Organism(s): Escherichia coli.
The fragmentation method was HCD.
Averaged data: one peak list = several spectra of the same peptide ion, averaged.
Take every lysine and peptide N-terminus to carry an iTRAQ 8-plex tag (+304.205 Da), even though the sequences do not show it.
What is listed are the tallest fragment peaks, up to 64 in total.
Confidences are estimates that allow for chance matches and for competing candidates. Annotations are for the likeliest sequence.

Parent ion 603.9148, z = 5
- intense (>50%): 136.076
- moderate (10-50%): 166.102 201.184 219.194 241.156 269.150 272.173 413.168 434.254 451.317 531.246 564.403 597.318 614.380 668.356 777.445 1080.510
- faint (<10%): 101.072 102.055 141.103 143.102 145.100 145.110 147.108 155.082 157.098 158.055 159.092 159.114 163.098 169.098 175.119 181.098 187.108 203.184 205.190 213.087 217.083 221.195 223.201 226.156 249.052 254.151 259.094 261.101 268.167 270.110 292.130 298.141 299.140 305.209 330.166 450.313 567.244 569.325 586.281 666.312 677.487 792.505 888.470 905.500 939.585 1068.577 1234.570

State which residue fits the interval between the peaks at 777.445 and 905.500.
A gap of 128.055 fits glutamine (Q), residue mass 128.059.

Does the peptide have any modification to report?
No, nothing to report.

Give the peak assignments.
  451.317 y(1) +K
  614.380 y(2) +Y
  777.445 y(3) +Y
  905.500 y(4) +Q
  1068.577 y(5) +Y
  434.254 b(1) +E
  597.318 b(2) +Y
  668.356 b(3) +A
  1080.510 b(7)
  1234.570 b(9) +PG
  888.470 y(4)-NH3
  569.325 a(2)
  141.103 int AP-CO
  155.082 int PG
  157.098 int GV
  159.114 int VS-CO
  169.098 int AP
  187.108 int VS
  213.087 int DP
  217.083 int SE
  254.151 int PGV
  270.110 int DPG
  292.130 int YQ
  298.141 int PAE
  330.166 int SEI
  413.168 int PAED
  567.244 int PAEDPG
  101.072 imm Q
  102.055 imm E
  136.076 imm Y
  305.209 intact tag
  299.140 int PAE M+1

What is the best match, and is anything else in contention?
EYAPAEDPGVVSVSEIYQYYK, firm, 99%

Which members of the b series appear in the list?
b1, b2, b3, b7 and b9.

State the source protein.
Transaldolase B (talB, P0A870), residues 194 to 214.

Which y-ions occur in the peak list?
y1, y2, y3, y4 and y5.

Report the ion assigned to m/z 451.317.
The signal at m/z 451.317 is annotated y(1): the last residue (K), charge 1+.